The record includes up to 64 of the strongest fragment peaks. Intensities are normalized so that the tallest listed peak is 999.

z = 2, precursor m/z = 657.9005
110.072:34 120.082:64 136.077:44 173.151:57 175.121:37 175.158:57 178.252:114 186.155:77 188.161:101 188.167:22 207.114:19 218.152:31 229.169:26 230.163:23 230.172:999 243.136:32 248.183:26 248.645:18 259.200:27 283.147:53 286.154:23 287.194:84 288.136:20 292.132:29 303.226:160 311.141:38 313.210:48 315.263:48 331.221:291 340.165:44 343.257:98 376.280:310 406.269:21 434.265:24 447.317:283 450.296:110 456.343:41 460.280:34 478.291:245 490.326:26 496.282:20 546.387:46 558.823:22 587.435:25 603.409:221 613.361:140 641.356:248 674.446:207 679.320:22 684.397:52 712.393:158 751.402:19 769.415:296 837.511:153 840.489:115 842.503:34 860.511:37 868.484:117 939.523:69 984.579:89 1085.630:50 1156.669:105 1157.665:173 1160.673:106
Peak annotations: 376.280: y(1) +K[TMT6plex] | 447.317: y(2) +A | 546.387: y(3) +V | 603.409: y(4) +G | 674.446: y(5) +A | 837.511: y(6) +Y | 984.579: y(7) +F | 331.221: b(1) +[TMT6plex]-T | 478.291: b(2) +F | 641.356: b(3) +Y | 712.393: b(4) +A | 769.415: b(5) +G | 868.484: b(6) +V | 939.523: b(7) +A | 460.280: b(2)-H2O | 751.402: b(5)-H2O | 303.226: a(1) | 450.296: a(2) | 613.361: a(3) | 684.397: a(4) | 840.489: a(6) | 283.147: int(FY-CO) | 292.132: int(YAG) | 311.141: int(FY) | 120.082: Imm-F | 136.077: Imm-Y | 230.172: cleaved tag
Top candidate: [TMT6plex]-TFYAGVAK[TMT6plex] [confident, 99%]
Formula: C57[13C]8H101N11[15N]2O15 | Mass error: +8.8 ppm | Bonds covered: 7 of 7 | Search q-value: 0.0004 | Neutral mass: 1313.786 Da

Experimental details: Origin (species): Desulfitobacterium hafniense DCB-2. Sample details: strain: DCB-2; material: cells; extract: OFF-Gel peptide fraction; fraction: 12. The enzyme used for digestion was trypsin. For these measurements the instrument was Orbitrap Fusion Lumos and fragmentation was done by HCD.